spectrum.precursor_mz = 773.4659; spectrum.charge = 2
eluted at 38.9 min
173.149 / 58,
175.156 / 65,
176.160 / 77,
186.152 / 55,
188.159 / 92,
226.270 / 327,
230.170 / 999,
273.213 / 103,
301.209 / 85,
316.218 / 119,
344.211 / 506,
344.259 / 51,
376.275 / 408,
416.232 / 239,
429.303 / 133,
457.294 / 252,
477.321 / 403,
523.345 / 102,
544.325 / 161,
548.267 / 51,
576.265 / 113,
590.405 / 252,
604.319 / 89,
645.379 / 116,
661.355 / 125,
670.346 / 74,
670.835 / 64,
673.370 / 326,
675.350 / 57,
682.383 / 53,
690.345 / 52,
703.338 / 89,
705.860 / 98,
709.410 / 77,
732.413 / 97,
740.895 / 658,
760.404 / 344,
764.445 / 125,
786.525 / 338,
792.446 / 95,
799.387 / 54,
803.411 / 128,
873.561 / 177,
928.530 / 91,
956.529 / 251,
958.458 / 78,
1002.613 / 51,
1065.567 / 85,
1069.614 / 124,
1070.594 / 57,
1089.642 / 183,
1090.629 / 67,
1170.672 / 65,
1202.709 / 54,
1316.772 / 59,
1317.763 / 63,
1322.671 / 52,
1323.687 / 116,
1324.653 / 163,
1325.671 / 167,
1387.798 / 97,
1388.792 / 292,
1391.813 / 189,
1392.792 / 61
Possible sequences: {"(+229.16)-NLSESPVITK(+229.16)": 0.99}
Chemical formula: C63[13C]8H122N14[15N]2O21; Calculated monoisotopic mass: 1544.9180 Da; Explained intensity: 53%; Bond coverage: 8 of 9; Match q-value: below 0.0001; From protein: Nucleosome-remodeling factor subunit BPTF (BPTF, Q12830); Organism: Homo sapiens; Measured neutral mass: 1544.917 Da; Order not fixed by the main ion series: P6-V7
Fragment assignments: 376.275: y1, 477.321: y2, 590.405: y3, 786.525: y5, 873.561: y6, 1002.613: y7, 1089.642: y8, 1202.709: y9, 344.211: b1, 457.294: b2, 544.325: b3, 673.370: b4, 760.404: b5, 956.529: b7, 1069.614: b8, 1170.672: b9, 316.218: a1, 429.303: a2, 645.379: a4, 732.413: a5, 928.530: a7, 230.170: whole tag

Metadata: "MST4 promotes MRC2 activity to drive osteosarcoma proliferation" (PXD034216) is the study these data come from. The sample comes from Homo sapiens. The sample: strain: SaOS-2; material: osteosarcoma cells; tmt mix: MST4 overexpression and empty vector control, three replicates each. The digest was prepared with trypsin. For these measurements the instrument was Orbitrap Fusion and fragmentation was done by HCD.